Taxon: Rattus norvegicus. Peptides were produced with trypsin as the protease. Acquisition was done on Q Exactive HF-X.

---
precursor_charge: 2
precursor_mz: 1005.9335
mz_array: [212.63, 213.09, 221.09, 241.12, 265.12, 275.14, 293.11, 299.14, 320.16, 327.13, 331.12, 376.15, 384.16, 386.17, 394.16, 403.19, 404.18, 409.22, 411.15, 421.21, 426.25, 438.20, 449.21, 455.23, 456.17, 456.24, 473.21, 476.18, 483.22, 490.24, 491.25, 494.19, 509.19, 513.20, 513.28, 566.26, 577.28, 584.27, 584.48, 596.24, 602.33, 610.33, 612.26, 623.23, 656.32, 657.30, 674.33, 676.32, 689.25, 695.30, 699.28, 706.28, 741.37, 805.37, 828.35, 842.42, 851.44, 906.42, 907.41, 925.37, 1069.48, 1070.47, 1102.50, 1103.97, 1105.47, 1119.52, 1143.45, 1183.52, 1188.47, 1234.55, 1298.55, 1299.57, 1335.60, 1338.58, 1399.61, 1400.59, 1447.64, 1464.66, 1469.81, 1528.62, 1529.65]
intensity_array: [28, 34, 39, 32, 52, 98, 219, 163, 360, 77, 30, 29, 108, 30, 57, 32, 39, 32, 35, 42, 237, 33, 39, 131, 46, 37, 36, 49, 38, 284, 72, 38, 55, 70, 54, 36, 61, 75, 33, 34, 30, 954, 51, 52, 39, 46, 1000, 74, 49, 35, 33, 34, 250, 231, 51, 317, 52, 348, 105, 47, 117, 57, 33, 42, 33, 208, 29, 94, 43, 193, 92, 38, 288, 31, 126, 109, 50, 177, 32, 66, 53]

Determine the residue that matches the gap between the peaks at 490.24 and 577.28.
The interval measures 87.04 and matches serine (S), residue mass 87.03.

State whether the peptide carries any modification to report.
Yes, namely oxidation on M16.

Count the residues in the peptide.
Its length is 17 residues.

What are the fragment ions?
y4 at 490.24, y5 at 577.28, y6 at 674.33, y7 at 805.37, y8 at 906.42, y9 at 1069.48, y10 at 1183.52, y11 at 1298.55, y12 at 1399.61, y13 at 1528.62, b3 at 320.16, b4 at 483.22, b5 at 612.26, b7 at 828.35, y4-NH3 at 473.21, y5-CH4SO at 513.28, y6-CH4SO at 610.33, y6-H2O at 656.32, y6-NH3 at 657.30, y7-CH4SO at 741.37, y8-CH4SO at 842.42, y10-CH4SO at 1119.52, y11-CH4SO at 1234.55, y12-CH4SO at 1335.60, b6-H2O at 695.30, b8-NH3 at 925.37, b10-H2O at 1188.47, a4 at 455.23, a5 at 584.27, int. YET-H2O at 376.15, int. YET at 394.16, int. TDNY at 494.19, int. YETD at 509.19, int. GYYE at 513.20

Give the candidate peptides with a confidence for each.
1) VGYYETDNYTMPSPAM(+15.99)R: confident

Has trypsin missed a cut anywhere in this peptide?
Zero.

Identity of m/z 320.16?
m/z 320.16: b3, the first 3 residues (VGY), charge 1+.

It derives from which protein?
Fatty-acid amide hydrolase 1 (Faah, P97612), residues 327 to 343.

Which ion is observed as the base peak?
The ion y6 gives the peak at m/z 674.33; it corresponds to the last 6 residues (PSPAMR), charge 1+.